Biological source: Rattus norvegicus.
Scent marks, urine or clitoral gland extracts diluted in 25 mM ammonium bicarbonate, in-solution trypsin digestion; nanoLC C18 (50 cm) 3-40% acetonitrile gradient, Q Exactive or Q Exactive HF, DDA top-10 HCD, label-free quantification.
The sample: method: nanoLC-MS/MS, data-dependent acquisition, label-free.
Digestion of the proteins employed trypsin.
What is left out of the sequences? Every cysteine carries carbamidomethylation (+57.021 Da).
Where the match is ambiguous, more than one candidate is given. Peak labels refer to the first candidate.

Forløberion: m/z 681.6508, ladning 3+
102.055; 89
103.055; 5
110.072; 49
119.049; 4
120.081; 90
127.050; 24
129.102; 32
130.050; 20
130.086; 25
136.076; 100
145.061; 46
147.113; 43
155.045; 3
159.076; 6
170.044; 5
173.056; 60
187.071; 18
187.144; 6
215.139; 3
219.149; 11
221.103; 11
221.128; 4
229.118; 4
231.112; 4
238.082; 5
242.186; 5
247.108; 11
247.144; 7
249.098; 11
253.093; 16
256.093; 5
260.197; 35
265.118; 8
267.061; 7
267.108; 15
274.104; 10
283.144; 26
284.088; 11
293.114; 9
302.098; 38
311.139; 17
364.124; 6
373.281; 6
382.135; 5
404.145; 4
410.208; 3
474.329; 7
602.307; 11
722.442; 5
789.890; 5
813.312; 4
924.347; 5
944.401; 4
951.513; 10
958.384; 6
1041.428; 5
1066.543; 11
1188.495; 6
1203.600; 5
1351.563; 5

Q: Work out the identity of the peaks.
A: 102.055 [immonium E], 110.072 [immonium H], 120.081 [immonium F], 129.102 [y1-H2O], 130.086 [y1-NH3], 136.076 [immonium Y], 145.061 [a2], 147.113 [y1], 155.045 [b2-H2O], 159.076 [internal GE-CO], 173.056 [b2], 187.071 [internal GE], 187.144 [y3^2], 215.139 [internal TI], 219.149 [internal FV-CO], 229.118 [internal VE], 242.186 [y2-H2O], 247.144 [internal FV], 249.098 [internal EH-H2O], 253.093 [internal HD], 260.197 [y2], 265.118 [internal EY-CO], 267.108 [internal EH], 274.104 [a3], 283.144 [internal YF-CO], 284.088 [b3-H2O], 293.114 [internal EY], 302.098 [b3], 311.139 [internal YF], 364.124 [internal EHD-H2O], 373.281 [y3], 382.135 [internal EHD], 410.208 [internal YFV], 474.329 [y4], 602.307 [y11^2], 722.442 [y6], 789.890 [y14^2], 951.513 [y9], 1066.543 [y10], 1203.600 [y11]

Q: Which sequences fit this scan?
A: DGEYFVEHDGGN(+0.98)TFTILK, probability 95%

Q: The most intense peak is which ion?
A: For m/z 136.076, the assignment is immonium Y: the immonium ion of tyrosine.

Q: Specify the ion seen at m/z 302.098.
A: m/z: 302.098 | Ion: b3 | Description: the first 3 residues (DGE), charge 1+

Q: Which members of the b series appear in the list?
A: b2 and b3.